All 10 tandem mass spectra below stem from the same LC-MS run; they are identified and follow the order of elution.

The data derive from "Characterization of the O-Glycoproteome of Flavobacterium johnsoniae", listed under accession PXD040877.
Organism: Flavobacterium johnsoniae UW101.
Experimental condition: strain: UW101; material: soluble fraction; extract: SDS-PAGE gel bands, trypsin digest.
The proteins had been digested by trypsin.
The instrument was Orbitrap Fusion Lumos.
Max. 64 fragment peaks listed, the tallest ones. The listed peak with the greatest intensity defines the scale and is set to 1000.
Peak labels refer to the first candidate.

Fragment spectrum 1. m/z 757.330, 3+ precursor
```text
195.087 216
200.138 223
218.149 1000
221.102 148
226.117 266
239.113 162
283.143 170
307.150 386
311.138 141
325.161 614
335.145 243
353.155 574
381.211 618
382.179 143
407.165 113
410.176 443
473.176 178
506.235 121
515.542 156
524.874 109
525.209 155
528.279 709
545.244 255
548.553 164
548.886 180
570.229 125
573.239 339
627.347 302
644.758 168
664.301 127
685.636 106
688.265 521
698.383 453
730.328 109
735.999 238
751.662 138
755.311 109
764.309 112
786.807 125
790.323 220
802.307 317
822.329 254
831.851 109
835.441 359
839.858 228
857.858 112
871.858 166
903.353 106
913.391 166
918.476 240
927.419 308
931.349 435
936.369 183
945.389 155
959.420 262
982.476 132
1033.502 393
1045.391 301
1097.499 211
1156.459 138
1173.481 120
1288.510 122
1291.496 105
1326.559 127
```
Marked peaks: 218.149: y2, 381.211: y3, 528.279: y4, 627.347: y5, 698.383: y6, 835.441: y7, 982.476: y8, 1097.499: y9, 959.420: y16^2+, 685.636: y17^3+, 353.155: b4, 410.176: b5, 573.239: b6, 688.265: b7, 802.307: b8, 931.349: b9, 1045.391: b10, 1173.481: b11, 1288.510: b12, 644.758: b12^2+, 786.807: b14^2+, 822.329: b15^2+, 871.858: b16^2+, 945.389: b17^2+, 200.138: y2-H2O, 918.476: y8-CH4SO, 1033.502: y9-CH4SO, 927.419: y16-CH4SO^2+, 335.145: b4-H2O, 1156.459: b11-NH3, 325.161: a4, 382.179: a5, 545.244: a6, 903.353: a9, 735.999: parent-CH4SO^3+, 751.662: parent-NH3^3+, 195.087: HG internal, 221.102: TH-H2O internal, 239.113: TH internal, 283.143: FY-CO internal, 311.138: FY internal, 473.176: HGYD internal
Proposed sequence: GGTHGYDNENKDM[Oxidation]HAVFYAK (near certain)
Elemental formula: C98H140N28O33S; Explained intensity: 78%; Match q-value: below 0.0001

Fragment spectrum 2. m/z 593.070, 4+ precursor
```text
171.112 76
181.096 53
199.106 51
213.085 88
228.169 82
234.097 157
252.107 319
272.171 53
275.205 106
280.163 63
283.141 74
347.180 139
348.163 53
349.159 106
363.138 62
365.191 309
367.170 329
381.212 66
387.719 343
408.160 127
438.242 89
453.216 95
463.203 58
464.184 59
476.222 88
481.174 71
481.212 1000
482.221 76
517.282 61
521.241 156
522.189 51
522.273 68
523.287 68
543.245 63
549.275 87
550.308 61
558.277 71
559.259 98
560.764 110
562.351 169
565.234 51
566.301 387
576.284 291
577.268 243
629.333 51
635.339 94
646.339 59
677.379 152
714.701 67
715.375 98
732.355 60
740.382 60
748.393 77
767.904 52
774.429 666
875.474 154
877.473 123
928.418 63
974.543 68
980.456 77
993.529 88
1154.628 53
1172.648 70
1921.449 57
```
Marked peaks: 275.205: y2, 562.351: y5, 677.379: y6, 774.429: y7, 387.719: y7^2+, 875.474: y8, 438.242: y8^2+, 974.543: y9, 1172.648: y11, 714.701: y19^3+, 228.169: b2, 732.355: b6, 1154.628: y11-H2O
Proposed sequence: VKDM[Oxidation]IEHSLKPTVTPDTSVKK (very likely)
Elemental formula: C103H177N27O34S; Explained intensity: 25%; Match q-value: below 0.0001

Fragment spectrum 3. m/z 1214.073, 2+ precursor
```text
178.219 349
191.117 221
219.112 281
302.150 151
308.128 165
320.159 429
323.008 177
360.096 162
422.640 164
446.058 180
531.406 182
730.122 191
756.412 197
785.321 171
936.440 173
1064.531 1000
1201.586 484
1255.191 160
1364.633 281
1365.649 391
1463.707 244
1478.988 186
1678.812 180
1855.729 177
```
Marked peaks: 1064.531: y9, 1201.586: y10, 1364.633: y11, 1463.707: y12, 1678.812: y14, 219.112: b2, 320.159: b3, 302.150: b3-H2O, 191.117: a2
Proposed sequence: AFTISDNSQVYHPRPMYAAMK (very likely)
Elemental formula: C108H163N29O31S2; Explained intensity: 52%; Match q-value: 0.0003

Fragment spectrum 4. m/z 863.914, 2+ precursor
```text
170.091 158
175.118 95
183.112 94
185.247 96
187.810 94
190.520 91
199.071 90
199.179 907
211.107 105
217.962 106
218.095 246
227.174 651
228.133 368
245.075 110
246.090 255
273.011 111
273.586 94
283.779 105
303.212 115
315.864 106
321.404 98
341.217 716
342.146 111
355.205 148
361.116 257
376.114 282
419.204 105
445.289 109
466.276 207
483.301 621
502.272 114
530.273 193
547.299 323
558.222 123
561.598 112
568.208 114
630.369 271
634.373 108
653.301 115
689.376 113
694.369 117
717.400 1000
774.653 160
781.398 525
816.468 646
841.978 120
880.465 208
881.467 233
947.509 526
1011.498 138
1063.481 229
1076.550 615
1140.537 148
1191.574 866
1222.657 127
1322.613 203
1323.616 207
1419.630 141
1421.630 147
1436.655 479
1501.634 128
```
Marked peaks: 303.212: y2, 547.299: y4, 694.369: y5, 781.398: y6, 880.465: y7, 1011.498: y8, 1140.537: y9, 227.174: b2, 341.217: b3, 483.301: y4-CH4SO, 530.273: y4-NH3, 630.369: y5-CH4SO, 717.400: y6-CH4SO, 816.468: y7-CH4SO, 947.509: y8-CH4SO, 1076.550: y9-CH4SO, 1191.574: y10-CH4SO, 1322.613: y11-CH4SO, 1436.655: y12-CH4SO, 199.179: a2, 361.116: NMD internal, 376.114: MDE internal, 881.467: y7 isotope, 1323.616: y11-CH4SO isotope
Proposed sequence: ILNMDEMVSFPM[Oxidation]RK (near certain)
Elemental formula: C74H123N19O22S3; Explained intensity: 67%; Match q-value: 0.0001

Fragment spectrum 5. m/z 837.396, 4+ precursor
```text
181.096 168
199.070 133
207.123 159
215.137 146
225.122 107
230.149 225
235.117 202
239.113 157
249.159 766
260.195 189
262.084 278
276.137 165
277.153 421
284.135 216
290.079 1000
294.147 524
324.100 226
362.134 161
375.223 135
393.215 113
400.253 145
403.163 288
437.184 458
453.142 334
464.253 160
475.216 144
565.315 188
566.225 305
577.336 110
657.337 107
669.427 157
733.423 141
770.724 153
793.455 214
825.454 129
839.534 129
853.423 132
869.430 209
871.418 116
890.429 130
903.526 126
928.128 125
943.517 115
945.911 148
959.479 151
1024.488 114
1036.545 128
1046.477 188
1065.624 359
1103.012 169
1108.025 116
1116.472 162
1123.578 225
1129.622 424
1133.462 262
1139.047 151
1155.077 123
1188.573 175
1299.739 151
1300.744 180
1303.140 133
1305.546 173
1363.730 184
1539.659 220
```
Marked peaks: 294.147: y2, 393.215: y3, 464.253: y4, 577.336: y5, 733.423: y7, 903.526: y9, 1129.622: y11, 565.315: y11^2+, 1363.730: y13, 1155.077: y22^2+, 277.153: b2, 437.184: b3, 566.225: b4, 230.149: y2-CH4SO, 276.137: y2-H2O, 400.253: y4-CH4SO, 669.427: y7-CH4SO, 839.534: y9-CH4SO, 1065.624: y11-CH4SO, 1299.739: y13-CH4SO, 249.159: a2, 403.163: C[Carbamidomethyl]EI internal, 453.142: YC[Carbamidomethyl]E internal, 1300.744: y13-CH4SO isotope
Proposed sequence: IYC[Carbamidomethyl]EIGGGGMSSDAYHLTAPHPEGIGVIAVM[Oxidation]K (very likely)
Elemental formula: C146H228N38O46S3; Explained intensity: 46%; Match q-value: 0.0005

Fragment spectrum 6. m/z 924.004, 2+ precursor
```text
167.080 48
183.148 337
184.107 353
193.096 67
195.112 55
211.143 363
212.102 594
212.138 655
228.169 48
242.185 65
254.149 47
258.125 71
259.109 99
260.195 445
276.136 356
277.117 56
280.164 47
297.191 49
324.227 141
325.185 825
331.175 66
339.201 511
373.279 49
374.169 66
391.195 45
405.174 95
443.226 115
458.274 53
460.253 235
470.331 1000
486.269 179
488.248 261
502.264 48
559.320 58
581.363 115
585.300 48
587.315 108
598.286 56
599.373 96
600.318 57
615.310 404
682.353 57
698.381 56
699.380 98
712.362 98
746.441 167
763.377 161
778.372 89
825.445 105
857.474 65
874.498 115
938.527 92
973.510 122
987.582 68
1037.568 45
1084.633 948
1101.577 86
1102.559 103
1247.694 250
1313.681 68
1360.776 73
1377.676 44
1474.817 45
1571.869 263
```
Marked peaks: 260.195: y2, 373.279: y3, 470.331: y4, 599.373: y5, 746.441: y6, 874.498: y7, 987.582: y8, 1084.633: y9, 1247.694: y10, 1360.776: y11, 1474.817: y12, 1571.869: y13, 276.136: b2, 600.318: b5, 763.377: b6, 973.510: b8, 1101.577: b9, 1377.676: b11, 242.185: y2-H2O, 581.363: y5-H2O, 857.474: y7-NH3, 212.138: b2-CH4SO, 258.125: b2-H2O, 259.109: b2-NH3, 699.380: b6-CH4SO, 1037.568: b9-CH4SO, 1313.681: b11-CH4SO, 183.148: PL-CO internal, 184.107: PN-CO internal, 211.143: PL internal, 212.102: PN internal, 277.117: FE internal, 324.227: PIL internal, 325.185: PNL internal, 339.201: PLQ internal, 374.169: FEP internal, 391.195: NLY internal, 405.174: QFE internal, 486.269: PLQF internal, 488.248: PNLY internal, 502.264: YPLQ internal, 585.300: PNLYP internal, 615.310: PLQFE internal, 698.381: PNLYPL internal, 712.362: PLQFEP internal
Proposed sequence: M[Oxidation]KPNLYPLQFEPILK (near certain)
Elemental formula: C88H139N19O22S; Explained intensity: 87%; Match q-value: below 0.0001

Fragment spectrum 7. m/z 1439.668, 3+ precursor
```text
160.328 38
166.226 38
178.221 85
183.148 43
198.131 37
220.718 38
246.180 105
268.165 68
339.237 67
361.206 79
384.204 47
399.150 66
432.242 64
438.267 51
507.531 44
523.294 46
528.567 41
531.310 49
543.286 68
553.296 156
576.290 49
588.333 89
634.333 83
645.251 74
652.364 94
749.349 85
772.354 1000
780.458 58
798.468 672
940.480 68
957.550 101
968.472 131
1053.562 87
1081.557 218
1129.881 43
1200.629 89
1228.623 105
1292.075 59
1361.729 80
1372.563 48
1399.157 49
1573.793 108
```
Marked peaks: 246.180: y2, 361.206: y3, 432.242: y4, 531.310: y5, 588.333: y6, 798.468: y8, 1361.729: y13, 1573.793: y15, 543.286: b5, 772.354: b7, 968.472: b9, 1081.557: b10, 1228.623: b11, 780.458: y8-H2O, 940.480: a9, 1053.562: a10, 1200.629: a11, 268.165: PLG internal, 399.150: PDGE internal, 438.267: PLGVA internal, 553.296: PLGVAD internal
Proposed sequence: SAIRDNDPVIFM[Oxidation]ESEQM[Oxidation]YGDKGEVPDGEYTIPLGVADVK (very likely)
Elemental formula: C187H290N46O67S2; Explained intensity: 74%; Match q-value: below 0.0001

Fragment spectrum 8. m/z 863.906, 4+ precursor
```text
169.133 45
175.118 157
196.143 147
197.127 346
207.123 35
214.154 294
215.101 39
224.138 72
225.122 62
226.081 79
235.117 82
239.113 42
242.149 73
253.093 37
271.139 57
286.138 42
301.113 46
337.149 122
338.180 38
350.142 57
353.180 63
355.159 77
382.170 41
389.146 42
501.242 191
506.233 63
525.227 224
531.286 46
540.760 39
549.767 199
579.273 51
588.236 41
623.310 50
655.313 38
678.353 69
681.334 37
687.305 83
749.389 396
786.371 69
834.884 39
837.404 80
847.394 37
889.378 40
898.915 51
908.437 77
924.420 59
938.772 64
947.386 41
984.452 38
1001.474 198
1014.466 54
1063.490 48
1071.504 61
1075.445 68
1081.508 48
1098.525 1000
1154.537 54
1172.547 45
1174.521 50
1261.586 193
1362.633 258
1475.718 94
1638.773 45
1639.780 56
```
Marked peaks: 175.118: y1, 531.286: y4, 678.353: y5, 749.389: y6, 1001.474: y8, 501.242: y8^2+, 1098.525: y9, 549.767: y9^2+, 1261.586: y10, 1362.633: y11, 1475.718: y12, 1638.773: y13, 1063.490: y17^2+, 242.149: b2, 847.394: y7-NH3, 984.452: y8-NH3, 1081.508: y9-NH3, 540.760: y9-H2O^2+, 224.138: b2-H2O, 225.122: b2-NH3, 353.180: b3-H2O, 525.227: b5-NH3, 623.310: b6-H2O, 837.404: b8-H2O, 908.437: b9-H2O, 1071.504: b10-H2O, 1172.547: b11-H2O, 655.313: b12-H2O^2+, 834.884: b15-H2O^2+, 898.915: b16-H2O^2+, 214.154: a2, 207.123: PH-CO internal, 215.101: VD internal, 235.117: PH internal, 239.113: TH internal, 253.093: HD internal, 271.139: NGV internal, 286.138: VDA internal, 301.113: ENG internal, 338.180: THV internal, 350.142: PHD internal, 389.146: MEQ internal, 681.334: PHDAFL internal, 1639.780: y13 isotope
Proposed sequence: QIENGVVDAYTHVMEQYLTYPHDAFLQDR (very likely)
Elemental formula: C154H226N40O49S; Explained intensity: 75%; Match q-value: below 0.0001

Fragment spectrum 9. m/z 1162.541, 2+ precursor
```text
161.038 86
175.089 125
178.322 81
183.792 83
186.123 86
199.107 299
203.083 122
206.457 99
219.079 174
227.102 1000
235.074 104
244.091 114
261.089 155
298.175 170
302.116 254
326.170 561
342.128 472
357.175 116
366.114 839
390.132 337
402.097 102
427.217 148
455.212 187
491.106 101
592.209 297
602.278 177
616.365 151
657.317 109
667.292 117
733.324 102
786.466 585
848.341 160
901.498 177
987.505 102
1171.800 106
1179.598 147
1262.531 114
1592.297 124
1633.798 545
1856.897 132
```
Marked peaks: 616.365: y5, 786.466: y7, 901.498: y8, 1179.598: y10, 1633.798: y14, 219.079: b2, 366.114: b3, 592.209: b5, 302.116: b3-CH4SO, 326.170: PEV internal, 342.128: PED internal, 357.175: LNE internal, 455.212: EVPE internal, 602.278: PEDIF internal, 667.292: PEVPED internal, 733.324: PEDIFM internal
Proposed sequence: M[Oxidation]AM[Oxidation]PEVPEDIFMDGLNELLK (very likely)
Elemental formula: C101H162N22O34S3; Explained intensity: 55%; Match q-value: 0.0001

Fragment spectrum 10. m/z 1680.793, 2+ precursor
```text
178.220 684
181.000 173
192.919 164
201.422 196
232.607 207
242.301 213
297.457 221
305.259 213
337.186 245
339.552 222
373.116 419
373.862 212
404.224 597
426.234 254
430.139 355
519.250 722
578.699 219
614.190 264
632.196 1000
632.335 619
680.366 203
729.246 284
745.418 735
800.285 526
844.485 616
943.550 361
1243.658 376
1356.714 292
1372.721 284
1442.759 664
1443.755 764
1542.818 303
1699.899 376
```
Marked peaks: 404.224: y4, 519.250: y5, 632.335: y6, 745.418: y7, 844.485: y8, 943.550: y9, 1243.658: y12, 1442.759: y14, 1699.899: y17, 373.116: b3, 430.139: b4, 632.196: b6, 729.246: b7, 800.285: b8, 614.190: b6-H2O, 426.234: PASVA internal, 1443.755: y14 isotope
Proposed sequence: [Gln->pyro-Glu]-QNM[Oxidation]GSDPASVAFDTLQSAVAQNADVVIIDTAGR (very likely)
Elemental formula: C141H226N40O53S; Explained intensity: 69%; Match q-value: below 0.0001